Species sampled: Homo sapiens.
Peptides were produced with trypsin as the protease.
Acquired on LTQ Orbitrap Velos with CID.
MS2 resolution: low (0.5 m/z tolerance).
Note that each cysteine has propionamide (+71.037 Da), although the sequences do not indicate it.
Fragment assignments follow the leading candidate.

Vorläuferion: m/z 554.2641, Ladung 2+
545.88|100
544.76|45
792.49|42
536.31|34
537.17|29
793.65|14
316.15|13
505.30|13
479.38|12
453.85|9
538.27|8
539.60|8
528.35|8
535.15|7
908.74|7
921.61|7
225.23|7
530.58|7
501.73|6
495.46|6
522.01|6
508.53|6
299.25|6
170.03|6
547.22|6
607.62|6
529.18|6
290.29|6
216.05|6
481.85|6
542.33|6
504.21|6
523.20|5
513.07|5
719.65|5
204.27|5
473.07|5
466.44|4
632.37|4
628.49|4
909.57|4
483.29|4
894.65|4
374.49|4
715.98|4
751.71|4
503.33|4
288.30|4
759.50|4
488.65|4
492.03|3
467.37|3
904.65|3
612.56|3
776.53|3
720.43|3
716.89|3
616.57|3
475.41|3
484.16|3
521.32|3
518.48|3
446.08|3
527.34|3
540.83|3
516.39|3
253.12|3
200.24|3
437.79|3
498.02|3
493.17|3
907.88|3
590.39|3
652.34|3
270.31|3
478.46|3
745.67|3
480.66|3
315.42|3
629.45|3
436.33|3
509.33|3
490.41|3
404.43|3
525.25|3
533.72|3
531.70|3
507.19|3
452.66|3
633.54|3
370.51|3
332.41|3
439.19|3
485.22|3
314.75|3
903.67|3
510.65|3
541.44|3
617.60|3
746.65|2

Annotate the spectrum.
204.27 y2; 288.30 a2; 316.15 b2; 332.41 y3; 479.38 y4; 483.29 b4-H2O; 544.76 precursor-H2O++; 776.53 b6; 792.49 y7; 793.65 y7 M+1; 921.61 y8

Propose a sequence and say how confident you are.
WEGQQFQGK
Probability correct: 0.99

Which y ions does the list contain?
y2, y3, y4, y7 and y8.

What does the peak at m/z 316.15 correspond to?
m/z 316.15 is assigned as b2, that is, the first 2 residues (WE), charge 1+.

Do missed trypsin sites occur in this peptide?
The peptide contains none.

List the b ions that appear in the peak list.
b2 and b6.